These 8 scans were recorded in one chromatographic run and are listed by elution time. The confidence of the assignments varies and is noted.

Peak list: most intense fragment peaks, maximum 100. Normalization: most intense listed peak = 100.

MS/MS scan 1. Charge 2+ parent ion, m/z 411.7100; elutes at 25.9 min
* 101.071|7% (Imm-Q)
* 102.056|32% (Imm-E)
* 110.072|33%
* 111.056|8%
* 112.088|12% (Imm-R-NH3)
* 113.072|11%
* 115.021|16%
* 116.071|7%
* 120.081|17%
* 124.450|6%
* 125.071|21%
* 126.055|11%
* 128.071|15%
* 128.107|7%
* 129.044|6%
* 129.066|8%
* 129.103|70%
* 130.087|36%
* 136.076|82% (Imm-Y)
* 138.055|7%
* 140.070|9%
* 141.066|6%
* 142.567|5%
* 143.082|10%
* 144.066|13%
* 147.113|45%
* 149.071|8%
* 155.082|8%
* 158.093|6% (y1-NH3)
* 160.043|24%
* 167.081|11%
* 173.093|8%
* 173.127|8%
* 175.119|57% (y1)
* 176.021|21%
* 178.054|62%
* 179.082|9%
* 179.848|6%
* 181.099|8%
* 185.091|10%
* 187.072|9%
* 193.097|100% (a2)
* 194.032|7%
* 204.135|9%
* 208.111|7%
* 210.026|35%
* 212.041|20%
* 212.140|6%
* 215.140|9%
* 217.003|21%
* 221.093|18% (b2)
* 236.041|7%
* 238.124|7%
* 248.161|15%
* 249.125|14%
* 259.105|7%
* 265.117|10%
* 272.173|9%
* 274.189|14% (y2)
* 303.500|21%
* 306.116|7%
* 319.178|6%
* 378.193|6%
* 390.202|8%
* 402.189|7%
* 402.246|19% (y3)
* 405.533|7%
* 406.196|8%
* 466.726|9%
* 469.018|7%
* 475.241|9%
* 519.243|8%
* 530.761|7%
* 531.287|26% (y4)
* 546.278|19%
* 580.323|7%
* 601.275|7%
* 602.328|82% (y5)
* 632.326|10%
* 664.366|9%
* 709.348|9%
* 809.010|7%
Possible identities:
- GYAEQVR: likely

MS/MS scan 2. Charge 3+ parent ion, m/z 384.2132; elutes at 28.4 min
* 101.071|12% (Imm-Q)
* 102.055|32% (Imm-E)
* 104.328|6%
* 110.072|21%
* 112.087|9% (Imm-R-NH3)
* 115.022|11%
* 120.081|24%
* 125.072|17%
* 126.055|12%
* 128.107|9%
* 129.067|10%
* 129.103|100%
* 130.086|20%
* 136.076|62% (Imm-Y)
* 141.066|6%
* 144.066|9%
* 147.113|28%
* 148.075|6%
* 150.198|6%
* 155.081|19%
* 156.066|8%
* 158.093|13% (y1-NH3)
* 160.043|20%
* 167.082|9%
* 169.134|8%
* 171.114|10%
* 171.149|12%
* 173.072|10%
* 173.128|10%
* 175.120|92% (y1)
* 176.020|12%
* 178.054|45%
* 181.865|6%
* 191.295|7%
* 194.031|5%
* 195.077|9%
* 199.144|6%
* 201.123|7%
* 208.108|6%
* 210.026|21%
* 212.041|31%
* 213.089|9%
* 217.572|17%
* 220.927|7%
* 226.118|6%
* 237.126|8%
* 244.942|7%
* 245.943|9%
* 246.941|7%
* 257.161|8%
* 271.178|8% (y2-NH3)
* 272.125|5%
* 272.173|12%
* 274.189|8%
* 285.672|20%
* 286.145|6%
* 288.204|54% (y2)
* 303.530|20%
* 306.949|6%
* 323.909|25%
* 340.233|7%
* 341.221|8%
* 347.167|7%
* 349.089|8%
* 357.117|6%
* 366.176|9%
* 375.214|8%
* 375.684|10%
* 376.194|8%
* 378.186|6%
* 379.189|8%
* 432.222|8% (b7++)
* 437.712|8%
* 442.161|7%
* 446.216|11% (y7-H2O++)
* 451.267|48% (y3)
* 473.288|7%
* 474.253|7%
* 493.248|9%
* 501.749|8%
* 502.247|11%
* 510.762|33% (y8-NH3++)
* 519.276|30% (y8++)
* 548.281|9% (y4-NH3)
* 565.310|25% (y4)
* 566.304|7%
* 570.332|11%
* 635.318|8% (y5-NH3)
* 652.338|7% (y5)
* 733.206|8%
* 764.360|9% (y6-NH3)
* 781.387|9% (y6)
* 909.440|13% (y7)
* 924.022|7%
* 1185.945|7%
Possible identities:
- IKQESNYLR: near certain
Calculated monoisotopic mass: 1149.6142 Da; Mass error: +3.1 ppm

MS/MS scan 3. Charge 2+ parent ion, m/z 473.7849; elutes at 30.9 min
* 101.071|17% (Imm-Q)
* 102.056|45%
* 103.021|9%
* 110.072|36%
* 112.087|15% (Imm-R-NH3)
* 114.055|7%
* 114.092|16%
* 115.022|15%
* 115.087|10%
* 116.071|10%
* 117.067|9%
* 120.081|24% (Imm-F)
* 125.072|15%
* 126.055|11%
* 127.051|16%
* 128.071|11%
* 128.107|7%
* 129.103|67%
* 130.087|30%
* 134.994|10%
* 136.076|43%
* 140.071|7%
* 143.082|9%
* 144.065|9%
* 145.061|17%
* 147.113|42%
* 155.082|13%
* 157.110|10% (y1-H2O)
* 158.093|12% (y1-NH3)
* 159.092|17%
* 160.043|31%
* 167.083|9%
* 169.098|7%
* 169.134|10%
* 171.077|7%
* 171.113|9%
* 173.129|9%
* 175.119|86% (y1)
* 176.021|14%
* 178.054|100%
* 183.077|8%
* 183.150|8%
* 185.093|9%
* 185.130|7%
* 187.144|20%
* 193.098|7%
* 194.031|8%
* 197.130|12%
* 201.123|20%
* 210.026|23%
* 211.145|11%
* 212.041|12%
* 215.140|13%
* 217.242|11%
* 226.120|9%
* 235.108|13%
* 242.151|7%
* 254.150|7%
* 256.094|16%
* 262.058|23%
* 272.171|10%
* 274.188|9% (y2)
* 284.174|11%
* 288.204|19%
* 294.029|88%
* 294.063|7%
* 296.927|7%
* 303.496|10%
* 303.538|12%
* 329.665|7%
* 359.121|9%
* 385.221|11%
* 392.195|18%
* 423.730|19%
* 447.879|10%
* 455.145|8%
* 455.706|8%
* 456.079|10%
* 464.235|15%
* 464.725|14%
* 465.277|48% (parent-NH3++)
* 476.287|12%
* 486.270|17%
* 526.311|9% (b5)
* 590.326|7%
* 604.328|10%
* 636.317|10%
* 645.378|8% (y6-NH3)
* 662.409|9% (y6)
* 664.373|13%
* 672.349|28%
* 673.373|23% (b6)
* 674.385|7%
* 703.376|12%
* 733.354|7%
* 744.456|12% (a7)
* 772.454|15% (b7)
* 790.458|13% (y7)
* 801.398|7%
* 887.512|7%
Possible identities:
- RQVAAFVR: toss-up

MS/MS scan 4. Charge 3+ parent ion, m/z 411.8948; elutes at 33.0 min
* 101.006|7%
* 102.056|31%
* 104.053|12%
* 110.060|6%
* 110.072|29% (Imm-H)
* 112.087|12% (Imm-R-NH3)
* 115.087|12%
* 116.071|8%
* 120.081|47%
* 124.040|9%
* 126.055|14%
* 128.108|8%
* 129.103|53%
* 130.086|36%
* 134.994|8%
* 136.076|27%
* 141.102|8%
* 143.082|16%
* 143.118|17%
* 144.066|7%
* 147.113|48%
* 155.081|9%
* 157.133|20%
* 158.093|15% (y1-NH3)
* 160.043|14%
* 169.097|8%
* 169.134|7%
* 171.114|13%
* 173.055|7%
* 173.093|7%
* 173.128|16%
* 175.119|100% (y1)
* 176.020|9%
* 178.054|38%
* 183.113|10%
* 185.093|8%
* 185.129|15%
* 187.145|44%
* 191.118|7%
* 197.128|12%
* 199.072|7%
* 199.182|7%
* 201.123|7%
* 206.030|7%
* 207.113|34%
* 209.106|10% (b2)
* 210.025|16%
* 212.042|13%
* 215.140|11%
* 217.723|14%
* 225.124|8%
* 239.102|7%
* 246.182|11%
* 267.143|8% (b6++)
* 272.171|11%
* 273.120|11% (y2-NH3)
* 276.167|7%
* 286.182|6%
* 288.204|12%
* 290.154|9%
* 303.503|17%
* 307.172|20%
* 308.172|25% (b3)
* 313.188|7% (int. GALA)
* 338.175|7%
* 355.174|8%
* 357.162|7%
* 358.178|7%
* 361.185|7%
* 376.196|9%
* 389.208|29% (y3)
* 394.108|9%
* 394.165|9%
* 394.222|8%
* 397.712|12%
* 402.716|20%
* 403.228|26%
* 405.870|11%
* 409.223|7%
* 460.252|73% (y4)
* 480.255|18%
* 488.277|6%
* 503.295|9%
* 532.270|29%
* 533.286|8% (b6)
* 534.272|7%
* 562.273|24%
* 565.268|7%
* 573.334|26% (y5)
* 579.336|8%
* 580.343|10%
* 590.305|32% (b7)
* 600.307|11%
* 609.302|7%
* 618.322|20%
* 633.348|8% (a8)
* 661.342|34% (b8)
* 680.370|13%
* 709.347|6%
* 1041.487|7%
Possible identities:
- HAVPAGGALAVDR: very likely
Calculated monoisotopic mass: 1232.6626 Da; Mass error: +0.0 ppm

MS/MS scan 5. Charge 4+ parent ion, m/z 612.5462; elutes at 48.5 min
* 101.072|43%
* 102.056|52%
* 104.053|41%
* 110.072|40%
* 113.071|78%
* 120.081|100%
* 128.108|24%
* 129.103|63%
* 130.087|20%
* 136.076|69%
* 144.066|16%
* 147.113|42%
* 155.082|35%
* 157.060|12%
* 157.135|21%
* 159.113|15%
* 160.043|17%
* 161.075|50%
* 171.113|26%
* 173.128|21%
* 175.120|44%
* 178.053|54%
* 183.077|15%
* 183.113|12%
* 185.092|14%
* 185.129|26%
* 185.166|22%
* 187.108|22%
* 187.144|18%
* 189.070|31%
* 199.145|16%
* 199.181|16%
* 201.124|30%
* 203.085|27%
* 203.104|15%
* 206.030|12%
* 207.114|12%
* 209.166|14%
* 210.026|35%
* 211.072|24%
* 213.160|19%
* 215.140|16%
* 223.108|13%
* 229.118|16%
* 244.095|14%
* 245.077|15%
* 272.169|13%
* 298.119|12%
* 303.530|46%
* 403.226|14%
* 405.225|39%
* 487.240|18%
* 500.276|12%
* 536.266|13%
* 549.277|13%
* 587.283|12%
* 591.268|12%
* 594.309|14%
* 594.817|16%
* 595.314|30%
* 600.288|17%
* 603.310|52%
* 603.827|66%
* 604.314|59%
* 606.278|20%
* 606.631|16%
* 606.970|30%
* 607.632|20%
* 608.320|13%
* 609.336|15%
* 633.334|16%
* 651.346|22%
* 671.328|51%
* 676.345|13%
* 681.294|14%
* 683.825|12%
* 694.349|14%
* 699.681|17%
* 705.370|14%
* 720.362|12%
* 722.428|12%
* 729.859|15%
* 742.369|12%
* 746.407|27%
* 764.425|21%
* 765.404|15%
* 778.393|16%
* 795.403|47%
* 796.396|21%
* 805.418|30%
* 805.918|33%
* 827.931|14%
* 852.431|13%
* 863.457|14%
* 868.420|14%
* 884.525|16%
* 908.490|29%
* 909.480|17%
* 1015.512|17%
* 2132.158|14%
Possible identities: not identified

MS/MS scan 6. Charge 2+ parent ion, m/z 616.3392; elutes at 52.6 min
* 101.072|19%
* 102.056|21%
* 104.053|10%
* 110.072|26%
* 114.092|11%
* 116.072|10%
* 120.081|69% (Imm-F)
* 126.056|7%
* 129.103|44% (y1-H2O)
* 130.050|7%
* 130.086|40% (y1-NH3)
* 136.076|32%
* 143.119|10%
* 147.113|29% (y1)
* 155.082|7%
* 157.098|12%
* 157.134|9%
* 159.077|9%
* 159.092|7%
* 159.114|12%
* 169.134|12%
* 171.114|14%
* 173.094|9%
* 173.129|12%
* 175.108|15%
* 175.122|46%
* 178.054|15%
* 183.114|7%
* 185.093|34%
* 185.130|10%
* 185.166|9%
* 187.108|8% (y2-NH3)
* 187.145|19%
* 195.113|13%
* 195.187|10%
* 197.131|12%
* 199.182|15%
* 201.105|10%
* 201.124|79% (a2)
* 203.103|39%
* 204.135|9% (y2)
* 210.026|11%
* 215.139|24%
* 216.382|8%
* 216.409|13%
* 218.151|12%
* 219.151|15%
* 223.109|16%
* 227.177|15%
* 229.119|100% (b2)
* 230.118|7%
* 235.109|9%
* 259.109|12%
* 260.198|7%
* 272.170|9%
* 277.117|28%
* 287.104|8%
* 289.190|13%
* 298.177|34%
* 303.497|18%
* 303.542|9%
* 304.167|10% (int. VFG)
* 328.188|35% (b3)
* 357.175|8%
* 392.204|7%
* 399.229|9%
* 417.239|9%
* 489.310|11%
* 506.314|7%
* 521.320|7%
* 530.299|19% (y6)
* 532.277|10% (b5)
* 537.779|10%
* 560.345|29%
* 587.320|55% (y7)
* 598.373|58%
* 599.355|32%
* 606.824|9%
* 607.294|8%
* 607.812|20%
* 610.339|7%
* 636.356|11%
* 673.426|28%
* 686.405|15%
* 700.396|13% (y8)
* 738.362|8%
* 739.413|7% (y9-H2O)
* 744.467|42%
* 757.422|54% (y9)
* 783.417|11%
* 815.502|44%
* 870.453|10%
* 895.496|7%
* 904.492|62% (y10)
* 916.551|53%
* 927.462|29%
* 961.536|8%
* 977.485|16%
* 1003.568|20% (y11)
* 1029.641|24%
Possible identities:
- DIVFGIGPAGTGK: near certain
Calculated monoisotopic mass: 1230.6608 Da; Mass error: +2.4 ppm

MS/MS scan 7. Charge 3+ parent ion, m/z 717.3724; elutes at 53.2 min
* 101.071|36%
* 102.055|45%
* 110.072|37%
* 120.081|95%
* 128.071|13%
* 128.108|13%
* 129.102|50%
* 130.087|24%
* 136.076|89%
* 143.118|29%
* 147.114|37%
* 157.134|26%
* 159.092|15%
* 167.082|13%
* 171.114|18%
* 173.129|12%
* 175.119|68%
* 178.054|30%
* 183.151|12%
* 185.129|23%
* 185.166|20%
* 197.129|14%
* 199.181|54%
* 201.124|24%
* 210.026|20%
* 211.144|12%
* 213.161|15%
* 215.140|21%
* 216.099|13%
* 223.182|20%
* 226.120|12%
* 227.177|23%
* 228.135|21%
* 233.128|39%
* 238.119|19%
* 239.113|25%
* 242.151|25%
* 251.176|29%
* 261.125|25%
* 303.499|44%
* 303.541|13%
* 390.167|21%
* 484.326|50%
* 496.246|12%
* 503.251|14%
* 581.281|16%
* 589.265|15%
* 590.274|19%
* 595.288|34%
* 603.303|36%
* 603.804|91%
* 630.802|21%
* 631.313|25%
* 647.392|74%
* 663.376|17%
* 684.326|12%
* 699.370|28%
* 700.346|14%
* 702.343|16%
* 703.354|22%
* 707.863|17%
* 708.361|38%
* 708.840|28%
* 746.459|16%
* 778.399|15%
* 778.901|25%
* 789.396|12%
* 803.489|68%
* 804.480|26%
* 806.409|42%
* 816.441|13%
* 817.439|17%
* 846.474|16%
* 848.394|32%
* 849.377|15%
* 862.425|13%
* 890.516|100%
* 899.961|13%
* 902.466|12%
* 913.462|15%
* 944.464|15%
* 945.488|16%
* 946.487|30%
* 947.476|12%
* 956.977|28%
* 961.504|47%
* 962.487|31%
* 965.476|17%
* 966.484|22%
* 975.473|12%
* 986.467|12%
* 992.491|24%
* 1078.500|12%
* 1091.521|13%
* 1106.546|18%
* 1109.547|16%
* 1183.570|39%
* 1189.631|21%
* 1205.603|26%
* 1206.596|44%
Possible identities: not identified

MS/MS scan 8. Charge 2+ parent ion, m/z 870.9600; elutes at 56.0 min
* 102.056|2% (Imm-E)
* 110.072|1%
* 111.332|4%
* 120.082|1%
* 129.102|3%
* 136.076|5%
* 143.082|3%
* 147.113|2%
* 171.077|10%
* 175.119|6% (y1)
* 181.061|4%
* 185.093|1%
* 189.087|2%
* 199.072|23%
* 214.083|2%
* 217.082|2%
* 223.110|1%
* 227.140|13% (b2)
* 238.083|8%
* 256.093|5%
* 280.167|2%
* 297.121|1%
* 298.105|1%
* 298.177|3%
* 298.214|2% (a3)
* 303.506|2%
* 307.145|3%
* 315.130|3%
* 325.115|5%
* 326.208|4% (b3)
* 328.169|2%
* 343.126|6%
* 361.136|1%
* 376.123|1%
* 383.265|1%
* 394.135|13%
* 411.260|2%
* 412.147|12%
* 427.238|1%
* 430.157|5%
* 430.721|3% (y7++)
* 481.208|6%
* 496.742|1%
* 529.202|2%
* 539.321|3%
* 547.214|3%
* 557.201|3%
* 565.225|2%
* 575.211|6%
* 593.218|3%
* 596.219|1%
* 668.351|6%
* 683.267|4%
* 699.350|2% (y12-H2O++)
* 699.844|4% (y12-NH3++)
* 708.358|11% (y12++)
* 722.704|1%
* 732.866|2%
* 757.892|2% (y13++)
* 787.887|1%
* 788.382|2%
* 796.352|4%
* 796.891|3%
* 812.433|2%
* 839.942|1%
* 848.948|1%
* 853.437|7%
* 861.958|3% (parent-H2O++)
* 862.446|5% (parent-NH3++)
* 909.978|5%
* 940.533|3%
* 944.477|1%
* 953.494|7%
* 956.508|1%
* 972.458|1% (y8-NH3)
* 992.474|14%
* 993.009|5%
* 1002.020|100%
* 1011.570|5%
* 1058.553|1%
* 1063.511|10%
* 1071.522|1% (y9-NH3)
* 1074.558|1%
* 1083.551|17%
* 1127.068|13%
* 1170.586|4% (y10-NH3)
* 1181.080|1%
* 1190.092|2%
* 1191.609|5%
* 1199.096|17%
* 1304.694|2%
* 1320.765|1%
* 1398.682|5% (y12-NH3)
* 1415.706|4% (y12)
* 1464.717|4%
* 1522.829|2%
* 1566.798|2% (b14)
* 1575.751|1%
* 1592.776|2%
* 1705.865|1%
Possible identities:
- [+42.0106]-ALVPMVVEQTNRGER: toss-up

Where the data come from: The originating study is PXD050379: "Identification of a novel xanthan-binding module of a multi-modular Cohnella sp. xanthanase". Sample species: Cohnella sp. Sample conditions: strain: 56 VKM B-36720; genome: JAZDQE000000000; material: culture supernatant (secretome); extract: in-gel tryptic digest. Proteolysis was carried out with trypsin. Run on Q Exactive HF, fragmented with HCD.